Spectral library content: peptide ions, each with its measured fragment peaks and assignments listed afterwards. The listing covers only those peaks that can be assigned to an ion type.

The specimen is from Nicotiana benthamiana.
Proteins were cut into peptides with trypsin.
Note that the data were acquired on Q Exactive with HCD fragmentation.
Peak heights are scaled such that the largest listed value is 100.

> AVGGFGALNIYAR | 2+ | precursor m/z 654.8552
171.112	30	b2
175.119	25	y1
228.134	13	b3
246.156	28	y2
262.118	12	int. GGF
285.156	8	b4
333.156	10	int. GFGA
392.193	9	y3-NH3
409.219	15	y3
522.306	10	y4
636.345	35	y5
749.428	42	y6
820.470	19	y7
877.487	100	y8
1024.554	30	y9
1081.575	15	y10
1138.598	93	y11
How sure: near certain, 99%